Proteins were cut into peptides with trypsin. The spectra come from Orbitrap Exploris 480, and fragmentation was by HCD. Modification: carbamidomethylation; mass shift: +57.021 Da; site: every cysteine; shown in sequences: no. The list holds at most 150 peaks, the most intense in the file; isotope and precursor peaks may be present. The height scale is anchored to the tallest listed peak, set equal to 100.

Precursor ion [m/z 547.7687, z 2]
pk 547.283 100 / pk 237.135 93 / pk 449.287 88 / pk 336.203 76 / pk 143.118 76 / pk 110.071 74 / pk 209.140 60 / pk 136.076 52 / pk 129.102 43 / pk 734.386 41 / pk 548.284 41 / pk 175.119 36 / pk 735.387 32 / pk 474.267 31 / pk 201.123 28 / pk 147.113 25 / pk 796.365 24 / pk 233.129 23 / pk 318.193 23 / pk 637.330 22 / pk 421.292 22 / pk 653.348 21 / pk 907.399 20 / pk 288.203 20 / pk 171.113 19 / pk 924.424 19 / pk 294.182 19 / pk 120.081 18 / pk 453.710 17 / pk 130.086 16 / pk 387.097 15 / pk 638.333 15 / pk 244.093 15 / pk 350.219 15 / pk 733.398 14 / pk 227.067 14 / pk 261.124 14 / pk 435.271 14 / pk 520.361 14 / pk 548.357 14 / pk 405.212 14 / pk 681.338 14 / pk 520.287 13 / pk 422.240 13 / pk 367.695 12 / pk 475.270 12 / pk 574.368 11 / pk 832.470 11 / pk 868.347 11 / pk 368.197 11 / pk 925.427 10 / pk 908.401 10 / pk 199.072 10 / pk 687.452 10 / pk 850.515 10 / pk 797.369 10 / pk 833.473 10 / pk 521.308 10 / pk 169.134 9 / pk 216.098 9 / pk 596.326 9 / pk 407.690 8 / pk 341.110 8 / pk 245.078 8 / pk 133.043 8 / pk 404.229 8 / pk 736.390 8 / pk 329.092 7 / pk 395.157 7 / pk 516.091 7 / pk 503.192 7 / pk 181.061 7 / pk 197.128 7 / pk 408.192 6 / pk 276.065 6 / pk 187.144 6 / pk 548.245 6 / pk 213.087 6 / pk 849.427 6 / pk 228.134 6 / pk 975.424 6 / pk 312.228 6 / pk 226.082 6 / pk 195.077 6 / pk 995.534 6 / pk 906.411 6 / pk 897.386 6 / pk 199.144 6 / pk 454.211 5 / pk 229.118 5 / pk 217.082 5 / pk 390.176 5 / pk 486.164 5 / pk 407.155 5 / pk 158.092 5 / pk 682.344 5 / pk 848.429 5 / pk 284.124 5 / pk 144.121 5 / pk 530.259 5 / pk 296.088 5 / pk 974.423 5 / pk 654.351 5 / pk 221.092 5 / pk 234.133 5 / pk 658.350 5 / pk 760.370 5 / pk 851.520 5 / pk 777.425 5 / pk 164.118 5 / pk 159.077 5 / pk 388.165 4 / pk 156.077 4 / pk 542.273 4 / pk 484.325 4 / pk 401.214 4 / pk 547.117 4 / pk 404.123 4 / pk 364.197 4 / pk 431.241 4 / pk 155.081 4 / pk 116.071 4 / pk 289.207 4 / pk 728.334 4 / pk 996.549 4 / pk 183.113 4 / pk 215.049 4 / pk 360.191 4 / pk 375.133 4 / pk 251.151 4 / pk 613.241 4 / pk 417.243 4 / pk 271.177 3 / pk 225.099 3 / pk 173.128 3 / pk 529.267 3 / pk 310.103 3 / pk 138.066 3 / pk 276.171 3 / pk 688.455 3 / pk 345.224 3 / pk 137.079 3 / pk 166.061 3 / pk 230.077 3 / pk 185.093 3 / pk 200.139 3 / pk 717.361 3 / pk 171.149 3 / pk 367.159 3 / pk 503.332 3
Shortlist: {"AVQDCVQFK": 0.99}
Modified residues: only the fixed ones
Intensity explained: 21%
Backbone bonds with an ion: 7 of 8
Residues whose order the peaks leave open: A1-V2
Peaks accounted for:
143.118 → a2
129.102 → y1-H2O
147.113 → y1
796.365 → y6
907.399 → y7-NH3
171.113 → b2
924.424 → y7
294.182 → y2
120.081 → immonium F
453.710 → y7-H2O 2+
130.086 → y1-NH3
405.212 → y3-NH3
681.338 → y5
422.240 → y3
925.427 → y7 isotope
908.401 → y7-NH3 isotope
797.369 → y6 isotope
521.308 → y4
133.043 → immonium C(cam)
404.229 → y3-H2O
906.411 → y7-H2O
454.211 → y7-H2O 2+ isotope
390.176 → y6-NH3 2+
682.344 → y5 isotope
144.121 → a2 isotope
271.177 → a3
276.171 → y2-H2O